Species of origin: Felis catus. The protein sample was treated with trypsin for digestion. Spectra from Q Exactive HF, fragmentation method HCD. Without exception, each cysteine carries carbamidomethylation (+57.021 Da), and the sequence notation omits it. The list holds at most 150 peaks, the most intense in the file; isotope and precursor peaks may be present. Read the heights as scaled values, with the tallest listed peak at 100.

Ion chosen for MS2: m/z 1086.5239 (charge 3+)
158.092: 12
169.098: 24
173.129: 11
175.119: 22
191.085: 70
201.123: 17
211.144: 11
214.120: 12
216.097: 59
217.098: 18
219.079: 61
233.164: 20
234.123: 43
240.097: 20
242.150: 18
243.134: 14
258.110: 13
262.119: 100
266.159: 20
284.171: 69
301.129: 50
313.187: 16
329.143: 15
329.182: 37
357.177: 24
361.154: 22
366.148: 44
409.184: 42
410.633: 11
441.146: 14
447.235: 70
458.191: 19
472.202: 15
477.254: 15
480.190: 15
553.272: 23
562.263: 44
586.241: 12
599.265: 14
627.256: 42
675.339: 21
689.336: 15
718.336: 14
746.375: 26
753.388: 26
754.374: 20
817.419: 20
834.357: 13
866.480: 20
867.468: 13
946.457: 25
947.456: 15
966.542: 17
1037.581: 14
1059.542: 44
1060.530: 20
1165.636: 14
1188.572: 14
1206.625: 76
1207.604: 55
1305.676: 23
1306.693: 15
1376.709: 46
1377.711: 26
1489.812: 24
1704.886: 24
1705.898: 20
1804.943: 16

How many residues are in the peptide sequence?
28 amino acid residues.

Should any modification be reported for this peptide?
Modifications to report: none.

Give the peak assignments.
191.085 [a2]; 216.097 [internal SQ]; 217.098 [internal SQ isotope]; 219.079 [b2]; 234.123 [internal FN-CO]; 240.097 [internal EQ-H2O]; 242.150 [internal QL]; 243.134 [internal LE]; 258.110 [internal EQ]; 262.119 [internal FN]; 266.159 [y2-H2O]; 284.171 [y2]; 301.129 [internal YH]; 313.187 [internal QLA]; 329.143 [internal NDV]; 329.182 [internal SQL]; 357.177 [internal LEN]; 366.148 [b3]; 409.184 [internal FNF]; 447.235 [y3]; 472.202 [internal LEND]; 480.190 [b4]; 562.263 [y4]; 599.265 [a5]; 627.256 [b5]; 675.339 [y5]; 746.375 [y6]; 817.419 [y7]; 946.457 [y8]; 947.456 [y8 isotope]; 1059.542 [y9]; 1206.625 [y10]; 1305.676 [y11]; 1376.709 [y12]; 1377.711 [y12 isotope]; 1489.812 [y13]; 1704.886 [y15]; 1705.898 [y15 isotope]

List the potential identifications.
SMFNFLENDVEQVSQLAVFIEAALDYHK
Confidence: 99%